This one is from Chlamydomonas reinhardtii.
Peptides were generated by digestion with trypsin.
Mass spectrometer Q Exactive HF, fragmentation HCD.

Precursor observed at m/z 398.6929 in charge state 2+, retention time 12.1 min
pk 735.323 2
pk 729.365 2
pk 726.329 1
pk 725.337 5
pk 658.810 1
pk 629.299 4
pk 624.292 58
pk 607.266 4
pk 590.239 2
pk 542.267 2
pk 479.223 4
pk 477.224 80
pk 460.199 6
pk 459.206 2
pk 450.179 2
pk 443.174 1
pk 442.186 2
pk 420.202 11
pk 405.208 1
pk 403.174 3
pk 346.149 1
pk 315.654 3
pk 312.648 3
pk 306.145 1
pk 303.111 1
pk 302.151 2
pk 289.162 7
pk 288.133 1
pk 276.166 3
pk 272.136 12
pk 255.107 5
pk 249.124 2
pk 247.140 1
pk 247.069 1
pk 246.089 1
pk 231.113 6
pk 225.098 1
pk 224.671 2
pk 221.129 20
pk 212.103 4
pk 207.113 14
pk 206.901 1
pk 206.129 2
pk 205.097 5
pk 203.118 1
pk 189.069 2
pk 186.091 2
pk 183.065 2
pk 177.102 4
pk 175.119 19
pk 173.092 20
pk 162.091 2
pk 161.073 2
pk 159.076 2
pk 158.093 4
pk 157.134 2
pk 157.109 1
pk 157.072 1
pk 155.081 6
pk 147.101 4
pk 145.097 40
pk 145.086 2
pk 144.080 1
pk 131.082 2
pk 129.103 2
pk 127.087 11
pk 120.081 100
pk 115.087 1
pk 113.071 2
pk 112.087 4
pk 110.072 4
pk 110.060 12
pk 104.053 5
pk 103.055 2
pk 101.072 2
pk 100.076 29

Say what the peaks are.
175.119 = y1 +R; 289.162 = y2 +N; 420.202 = y3 +M; 477.224 = y4 +G; 624.292 = y5 +F; 312.648 = y5++; 725.337 = y6 +T; 173.092 = b2 +AT; 157.109 = y1-H2O; 158.093 = y1-NH3; 272.136 = y2-NH3; 403.174 = y3-NH3; 460.199 = y4-NH3; 607.266 = y5-NH3; 155.081 = b2-H2O; 302.151 = b3-H2O; 145.097 = a2; 161.073 = internal GM-CO; 177.102 = internal FG-CO; 189.069 = internal GM; 205.097 = internal FG; 221.129 = internal TF-CO; 231.113 = internal TF-H2O; 246.089 = internal MN; 249.124 = internal TF; 288.133 = internal TFG-H2O; 303.111 = internal GMN; 306.145 = internal TFG; 450.179 = internal FGMN; 104.053 = imm M; 112.087 = imm R-NH3; 120.081 = imm F

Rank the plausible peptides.
ATFGMNR
Assignment confidence: 0.99

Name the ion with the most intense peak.
Identity of m/z 120.081: imm F - the immonium ion of phenylalanine.

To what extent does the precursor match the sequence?
Calc. m/z 398.6922, error +1.9 ppm.

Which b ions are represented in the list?
b2.